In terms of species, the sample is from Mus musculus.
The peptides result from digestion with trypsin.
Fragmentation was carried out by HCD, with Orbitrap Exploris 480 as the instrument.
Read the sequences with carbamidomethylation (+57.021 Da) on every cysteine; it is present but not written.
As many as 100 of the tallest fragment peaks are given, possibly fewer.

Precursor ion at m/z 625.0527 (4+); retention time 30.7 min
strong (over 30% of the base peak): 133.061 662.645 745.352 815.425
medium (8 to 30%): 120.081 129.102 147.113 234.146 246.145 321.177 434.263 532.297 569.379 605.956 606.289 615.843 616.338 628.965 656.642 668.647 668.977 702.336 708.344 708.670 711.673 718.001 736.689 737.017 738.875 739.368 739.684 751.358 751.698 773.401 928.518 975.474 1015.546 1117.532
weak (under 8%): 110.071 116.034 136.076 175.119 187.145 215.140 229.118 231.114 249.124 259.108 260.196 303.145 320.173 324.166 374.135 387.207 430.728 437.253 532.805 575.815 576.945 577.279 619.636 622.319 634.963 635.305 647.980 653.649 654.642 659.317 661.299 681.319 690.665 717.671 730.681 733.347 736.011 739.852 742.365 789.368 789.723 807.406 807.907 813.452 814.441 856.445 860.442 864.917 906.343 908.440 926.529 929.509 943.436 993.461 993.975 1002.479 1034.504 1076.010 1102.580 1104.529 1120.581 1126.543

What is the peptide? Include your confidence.
YRPDEQPSLRPHHDSSTFTLN
Assignment confidence: 99%
Could also be: none

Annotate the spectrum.
133.061: y1 | 120.081: imm(F) | 606.289: b15+++ isotope | 668.977: b17+++ isotope | 751.698: b19+++ isotope | 605.956: b15+++ | 718.001: b18+++ isotope | 668.647: b17+++ | 1117.532: b19-H2O++ | 246.145: y2 | 738.875: b12++ | 751.358: b19+++ | 993.975: b17-NH3++ | 807.907: b13++ isotope | 577.279: b14+++ isotope | 864.917: b14++ | 789.368: b6 | 807.406: b13++ | 110.071: imm(H) | 576.945: b14+++ | 229.118: y2-NH3 | 717.671: b18+++ | 634.963: b16+++ | 993.461: b17-H2O++ | 661.299: b5 | 1002.479: b17++ | 943.436: b16-NH3++ | 1076.010: b18++ | 136.076: imm(Y) | 320.173: b2 | 908.440: b15++ | 303.145: b2-NH3 | 1126.543: b19++ | 116.034: y1-NH3

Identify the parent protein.
Multifunctional procollagen lysine hydroxylase and glycosyltransferase LH3 (Plod3, Q9R0E1), residues 659 to 679.

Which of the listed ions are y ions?
y1 and y2.

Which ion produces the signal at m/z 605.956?
m/z 605.956 corresponds to b15+++, i.e. the first 15 residues (YRPDEQPSLRPHHDS), charge 3+.